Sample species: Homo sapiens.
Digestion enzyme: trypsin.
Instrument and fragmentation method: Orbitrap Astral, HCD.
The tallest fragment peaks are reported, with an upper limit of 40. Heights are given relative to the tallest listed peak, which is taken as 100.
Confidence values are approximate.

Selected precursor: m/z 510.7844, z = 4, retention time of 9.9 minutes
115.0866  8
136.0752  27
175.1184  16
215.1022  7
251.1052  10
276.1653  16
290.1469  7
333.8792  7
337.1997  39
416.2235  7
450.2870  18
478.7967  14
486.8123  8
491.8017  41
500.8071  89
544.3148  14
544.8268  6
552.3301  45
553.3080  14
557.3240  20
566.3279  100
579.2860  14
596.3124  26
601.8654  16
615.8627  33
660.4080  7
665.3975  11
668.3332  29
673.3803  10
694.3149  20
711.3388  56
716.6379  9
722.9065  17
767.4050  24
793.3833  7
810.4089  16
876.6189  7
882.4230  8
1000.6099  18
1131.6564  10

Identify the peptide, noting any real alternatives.
(tmtpro)-RPDLLTMVVDYR(cit)TR (90%)

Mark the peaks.
| m/z | ion |
|---|---|
| 175.12 | y1 |
| 276.17 | y2 |
| 596.31 | y4 |
| 711.34 | y5 |
| 810.41 | y6 |
| 337.20 | b3++ |
| 450.29 | b5++ |
| 1000.61 | b6 |
| 500.81 | b6++ |
| 1131.66 | b7 |
| 566.33 | b7++ |
| 615.86 | b8++ |
| 665.40 | b9++ |
| 722.91 | b10++ |
| 416.22 | y3-NH3 |
| 579.29 | y4-NH3 |
| 290.15 | y4-NH3++ |
| 694.31 | y5-NH3 |
| 793.38 | y6-NH3 |
| 491.80 | b6-H2O++ |
| 557.32 | b7-H2O++ |
| 215.10 | internal VD |
| 136.08 | immonium Y |

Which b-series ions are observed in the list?
b3, b5, b6, b7, b8, b9 and b10.

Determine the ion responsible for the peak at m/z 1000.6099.
m/z: 1000.6099 | Ion: b6 | Description: the first 6 residues (RPDLLT), charge 1+

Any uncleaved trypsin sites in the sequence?
None present.

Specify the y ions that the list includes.
y1, y2, y4, y5 and y6.